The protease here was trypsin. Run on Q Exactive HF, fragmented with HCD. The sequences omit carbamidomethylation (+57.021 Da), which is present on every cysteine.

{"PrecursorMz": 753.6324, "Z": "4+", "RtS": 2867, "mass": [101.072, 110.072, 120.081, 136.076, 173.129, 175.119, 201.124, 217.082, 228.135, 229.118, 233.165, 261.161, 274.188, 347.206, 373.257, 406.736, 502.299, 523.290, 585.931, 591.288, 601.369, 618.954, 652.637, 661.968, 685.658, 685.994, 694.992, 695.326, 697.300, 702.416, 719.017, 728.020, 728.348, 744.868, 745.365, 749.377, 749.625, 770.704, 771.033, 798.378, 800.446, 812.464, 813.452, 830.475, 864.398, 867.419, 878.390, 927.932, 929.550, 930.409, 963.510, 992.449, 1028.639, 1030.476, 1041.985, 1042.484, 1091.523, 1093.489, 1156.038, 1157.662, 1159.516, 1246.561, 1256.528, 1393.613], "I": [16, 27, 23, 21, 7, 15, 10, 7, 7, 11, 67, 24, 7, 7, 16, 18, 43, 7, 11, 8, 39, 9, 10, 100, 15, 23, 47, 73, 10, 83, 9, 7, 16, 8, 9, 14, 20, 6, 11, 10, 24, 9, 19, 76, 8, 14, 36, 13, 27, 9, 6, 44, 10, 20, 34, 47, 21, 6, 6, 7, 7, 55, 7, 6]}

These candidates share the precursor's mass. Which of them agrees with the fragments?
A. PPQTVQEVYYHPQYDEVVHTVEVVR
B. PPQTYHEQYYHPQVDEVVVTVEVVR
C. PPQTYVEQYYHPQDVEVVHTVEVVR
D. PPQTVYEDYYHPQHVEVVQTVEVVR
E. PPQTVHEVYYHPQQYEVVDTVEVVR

Option D. Matched fragment ions of the b and y series: 8 for A, 7 for B, 7 for C, 24 for D and 8 for E.

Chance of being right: 0.99
Peaks accounted for:
| m/z | ion |
|---|---|
| 175.12 | y1 |
| 274.19 | y2 |
| 373.26 | y3 |
| 502.30 | y4 |
| 601.37 | y5 |
| 702.42 | y6 |
| 830.48 | y7 |
| 929.55 | y8 |
| 1157.66 | y10 |
| 523.29 | b5 |
| 1093.49 | b9 |
| 1393.61 | b11 |
| 697.30 | b11^2 |
| 878.39 | b14^2 |
| 585.93 | b14^3 |
| 927.93 | b15^2 |
| 618.95 | b15^3 |
| 992.45 | b16^2 |
| 661.97 | b16^3 |
| 1041.99 | b17^2 |
| 694.99 | b17^3 |
| 1091.52 | b18^2 |
| 728.02 | b18^3 |
| 770.70 | b19^3 |
| 812.46 | y7-H2O |
| 813.45 | y7-NH3 |
| 406.74 | y7-H2O^2 |
| 798.38 | b7-NH3 |
| 749.38 | parent-NH3^4 |
| 173.13 | int(TV-CO) |
| 201.12 | int(TV) |
| 228.14 | int(VQ) |
| 229.12 | int(VE) |
| 591.29 | int(PQHVE) |
| 101.07 | Q immonium |
| 110.07 | H immonium |
| 136.08 | Y immonium |
| 695.33 | b17^3 M+1 |
| 728.35 | b18^3 M+1 |
| 749.63 | parent-NH3^4 M+1 |
| 771.03 | b19^3 M+1 |
| 1042.48 | b17^2 M+1 |